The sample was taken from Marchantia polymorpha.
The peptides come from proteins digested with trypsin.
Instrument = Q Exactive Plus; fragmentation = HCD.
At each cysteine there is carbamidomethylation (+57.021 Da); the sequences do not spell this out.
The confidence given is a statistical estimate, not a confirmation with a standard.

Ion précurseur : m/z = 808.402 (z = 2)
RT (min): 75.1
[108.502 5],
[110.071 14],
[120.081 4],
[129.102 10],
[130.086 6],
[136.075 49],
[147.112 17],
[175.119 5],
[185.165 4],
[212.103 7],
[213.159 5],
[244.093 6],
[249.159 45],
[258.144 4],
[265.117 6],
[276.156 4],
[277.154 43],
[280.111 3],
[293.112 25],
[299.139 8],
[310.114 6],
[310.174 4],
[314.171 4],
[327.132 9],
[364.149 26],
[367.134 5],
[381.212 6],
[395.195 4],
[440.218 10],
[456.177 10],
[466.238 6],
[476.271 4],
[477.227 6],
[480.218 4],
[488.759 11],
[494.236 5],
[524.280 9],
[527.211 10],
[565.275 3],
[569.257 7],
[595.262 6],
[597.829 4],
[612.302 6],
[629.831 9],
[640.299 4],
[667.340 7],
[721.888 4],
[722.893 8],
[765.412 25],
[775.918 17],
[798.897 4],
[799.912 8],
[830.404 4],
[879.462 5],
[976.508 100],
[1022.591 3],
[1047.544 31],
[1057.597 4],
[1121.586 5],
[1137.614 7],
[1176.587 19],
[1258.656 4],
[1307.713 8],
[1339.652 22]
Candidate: LYYEAPNPSSLAYK (confidence 99%)
PTMs: none; Molecular formula: C76H110N16O23; Calculated monoisotopic mass: 1614.7930 Da; Share of listed intensity explained: 72%; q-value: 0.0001; Source protein: FAD-binding FR-type domain-containing protein (Mp_1g22640, A0AAF6AT68); Location: 276-289; Taxon: Marchantia polymorpha; Measured neutral mass: 1614.789 Da; Stretches of unproven order: L1-Y2, P8-L11
Peaks accounted for:
[108.502 5] [unknown],
[110.071 14] [unknown],
[120.081 4] [unknown],
[129.102 10] [y(1)-H2O],
[130.086 6] [y(1)-NH3],
[136.075 49] [Imm-Y],
[147.112 17] [y(1)],
[175.119 5] [unknown],
[185.165 4] [unknown],
[212.103 7] [internal-PN],
[213.159 5] [unknown],
[244.093 6] [unknown],
[249.159 45] [a(2)],
[258.144 4] [unknown],
[265.117 6] [internal-YE-CO],
[276.156 4] [unknown],
[277.154 43] [b(2)],
[280.111 3] [unknown],
[293.112 25] [internal-YE],
[299.139 8] [internal-YY-CO],
[310.114 6] [unknown],
[310.174 4] [y(2)],
[314.171 4] [unknown],
[327.132 9] [internal-YY],
[364.149 26] [internal-YEA],
[367.134 5] [unknown],
[381.212 6] [y(3)],
[395.195 4] [unknown],
[440.218 10] [b(3)],
[456.177 10] [internal-YYE],
[466.238 6] [unknown],
[476.271 4] [unknown],
[477.227 6] [unknown],
[480.218 4] [unknown],
[488.759 11] [y(9)++],
[494.236 5] [unknown],
[524.280 9] [y(10)++],
[527.211 10] [internal-YYEA],
[565.275 3] [unknown],
[569.257 7] [b(4)],
[595.262 6] [unknown],
[597.829 4] [unknown],
[612.302 6] [a(5)],
[629.831 9] [unknown],
[640.299 4] [b(5)],
[667.340 7] [unknown],
[721.888 4] [unknown],
[722.893 8] [unknown],
[765.412 25] [y(7)],
[775.918 17] [unknown],
[798.897 4] [unknown],
[799.912 8] [unknown],
[830.404 4] [unknown],
[879.462 5] [y(8)],
[976.508 100] [y(9)],
[1022.591 3] [unknown],
[1047.544 31] [y(10)],
[1057.597 4] [unknown],
[1121.586 5] [unknown],
[1137.614 7] [unknown],
[1176.587 19] [y(11)],
[1258.656 4] [unknown],
[1307.713 8] [unknown],
[1339.652 22] [y(12)]